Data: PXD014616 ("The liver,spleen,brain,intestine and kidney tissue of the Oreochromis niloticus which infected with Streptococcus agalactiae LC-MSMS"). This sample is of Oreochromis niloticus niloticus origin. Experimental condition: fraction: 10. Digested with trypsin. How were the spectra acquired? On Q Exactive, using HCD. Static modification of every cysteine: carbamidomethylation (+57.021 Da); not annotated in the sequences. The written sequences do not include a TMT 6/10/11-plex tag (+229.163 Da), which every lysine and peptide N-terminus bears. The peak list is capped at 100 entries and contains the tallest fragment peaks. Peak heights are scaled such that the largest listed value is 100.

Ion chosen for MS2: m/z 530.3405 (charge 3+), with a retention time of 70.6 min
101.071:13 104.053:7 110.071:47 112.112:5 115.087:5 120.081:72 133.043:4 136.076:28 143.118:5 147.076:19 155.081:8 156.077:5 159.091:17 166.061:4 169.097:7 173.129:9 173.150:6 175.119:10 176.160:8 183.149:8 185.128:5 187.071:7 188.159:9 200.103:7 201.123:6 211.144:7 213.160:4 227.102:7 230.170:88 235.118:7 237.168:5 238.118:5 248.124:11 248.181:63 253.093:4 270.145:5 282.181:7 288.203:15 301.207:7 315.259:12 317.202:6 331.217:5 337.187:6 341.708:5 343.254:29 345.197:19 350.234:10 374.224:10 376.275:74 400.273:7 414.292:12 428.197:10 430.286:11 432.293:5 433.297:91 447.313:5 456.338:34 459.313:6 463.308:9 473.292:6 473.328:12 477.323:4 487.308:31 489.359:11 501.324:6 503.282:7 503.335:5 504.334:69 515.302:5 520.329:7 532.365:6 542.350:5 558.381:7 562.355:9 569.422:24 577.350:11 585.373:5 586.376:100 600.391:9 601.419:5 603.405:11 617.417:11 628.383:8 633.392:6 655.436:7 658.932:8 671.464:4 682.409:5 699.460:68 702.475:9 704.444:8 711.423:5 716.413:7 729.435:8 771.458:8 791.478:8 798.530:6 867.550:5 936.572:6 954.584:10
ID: GSLVIVSSLAGK
Conf.: secure, 99%
Lower-ranked matches: none close
PTMs: only the fixed ones; Chemical formula: C66[13C]8H131N15[15N]2O20; Theoretical neutral mass: 1587.9965 Da; Error: +2.0 ppm; Matched intensity: 41%; Bond coverage: 10 of 11; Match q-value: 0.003; Order not shown by the fragments: G1-S2
Peak annotations:
mz,ion
230.170,whole tag
374.224,b2
376.275,y1
433.297,y2
459.313,a3
487.308,b3
504.334,y3
558.381,a4
586.376,b4
600.391,y4-NH3
617.417,y4
671.464,a5
699.460,b5
704.444,y5
791.478,y6
798.530,b6
867.550,b7-H2O
954.584,b8-H2O
Probable second peptide in the scan: IIFVVGGPGSGK/3 at m/z 530.33, with b2 456.338, y3 520.329, y4 577.350, b3 603.405, b4 702.475